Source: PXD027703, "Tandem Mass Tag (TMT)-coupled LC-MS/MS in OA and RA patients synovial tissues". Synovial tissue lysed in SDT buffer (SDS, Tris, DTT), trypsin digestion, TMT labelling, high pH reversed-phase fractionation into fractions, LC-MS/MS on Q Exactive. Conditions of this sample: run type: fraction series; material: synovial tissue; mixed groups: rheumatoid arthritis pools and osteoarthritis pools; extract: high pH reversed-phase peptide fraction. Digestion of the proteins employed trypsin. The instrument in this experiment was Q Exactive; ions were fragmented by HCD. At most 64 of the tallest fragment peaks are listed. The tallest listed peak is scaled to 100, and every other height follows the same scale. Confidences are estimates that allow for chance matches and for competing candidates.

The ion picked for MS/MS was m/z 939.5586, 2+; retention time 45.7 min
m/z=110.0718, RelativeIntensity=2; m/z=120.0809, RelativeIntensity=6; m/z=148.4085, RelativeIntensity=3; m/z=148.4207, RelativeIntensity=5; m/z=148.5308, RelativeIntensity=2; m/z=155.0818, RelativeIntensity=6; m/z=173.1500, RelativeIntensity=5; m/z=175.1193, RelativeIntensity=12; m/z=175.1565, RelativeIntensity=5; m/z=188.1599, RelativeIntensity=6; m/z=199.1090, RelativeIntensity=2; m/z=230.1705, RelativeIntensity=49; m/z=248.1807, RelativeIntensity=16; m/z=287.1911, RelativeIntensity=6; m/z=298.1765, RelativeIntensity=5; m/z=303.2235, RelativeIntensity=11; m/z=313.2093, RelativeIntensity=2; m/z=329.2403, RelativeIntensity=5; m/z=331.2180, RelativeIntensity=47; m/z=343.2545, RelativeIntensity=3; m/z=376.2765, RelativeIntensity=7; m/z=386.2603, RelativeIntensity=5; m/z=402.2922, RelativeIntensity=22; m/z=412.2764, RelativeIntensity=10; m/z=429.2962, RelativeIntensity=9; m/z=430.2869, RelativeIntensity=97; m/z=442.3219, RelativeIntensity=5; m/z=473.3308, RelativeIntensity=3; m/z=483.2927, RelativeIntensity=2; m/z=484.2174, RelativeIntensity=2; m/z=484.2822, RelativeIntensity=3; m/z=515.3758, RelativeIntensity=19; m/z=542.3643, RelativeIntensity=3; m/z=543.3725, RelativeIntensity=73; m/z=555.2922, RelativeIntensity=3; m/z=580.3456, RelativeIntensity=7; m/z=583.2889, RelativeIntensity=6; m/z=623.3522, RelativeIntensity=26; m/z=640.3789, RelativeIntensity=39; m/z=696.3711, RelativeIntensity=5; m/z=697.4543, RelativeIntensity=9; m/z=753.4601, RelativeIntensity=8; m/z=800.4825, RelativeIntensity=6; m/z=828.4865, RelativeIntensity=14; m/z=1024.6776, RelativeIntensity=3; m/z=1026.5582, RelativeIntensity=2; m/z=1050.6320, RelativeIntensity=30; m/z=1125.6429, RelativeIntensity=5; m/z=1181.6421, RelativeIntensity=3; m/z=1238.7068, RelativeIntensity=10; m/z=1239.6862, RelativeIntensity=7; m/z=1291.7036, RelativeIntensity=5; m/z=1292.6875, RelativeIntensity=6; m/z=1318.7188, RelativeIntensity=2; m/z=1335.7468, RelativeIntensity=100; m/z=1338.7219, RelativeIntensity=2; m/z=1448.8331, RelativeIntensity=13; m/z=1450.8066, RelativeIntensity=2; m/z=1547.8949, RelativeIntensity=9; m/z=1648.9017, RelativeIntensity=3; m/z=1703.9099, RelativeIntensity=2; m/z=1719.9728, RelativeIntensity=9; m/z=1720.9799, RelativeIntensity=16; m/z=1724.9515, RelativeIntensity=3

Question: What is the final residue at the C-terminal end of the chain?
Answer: Arginine (R).

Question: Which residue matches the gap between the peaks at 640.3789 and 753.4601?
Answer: The residue mass of leucine or isoleucine (L/I) is 113.0841, which matches the gap of 113.0812.

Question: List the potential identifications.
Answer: [TMT6plex]-TVIPGMPTVIPPGLTR - secure

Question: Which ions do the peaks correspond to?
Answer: 1335.7468 = y13, 430.2869 = b2, 543.3725 = b3, 230.1705 = intact tag, 331.2180 = b1, 640.3789 = y6, 1050.6320 = y10, 623.3522 = y6-NH3, 402.2922 = a2, 515.3758 = a3, 828.4865 = b6, 1448.8331 = y14, 175.1193 = y1, 303.2235 = a1, 412.2764 = b2-H2O, 1547.8949 = y15, 753.4601 = y7, 583.2889 = internal PGMPTV, 155.0818 = internal PG, 298.1765 = internal PTV, 199.1090 = internal PT, 1318.7188 = y13-NH3

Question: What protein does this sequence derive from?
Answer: Splicing factor 1 (SF1, Q15637), residues 31 to 46.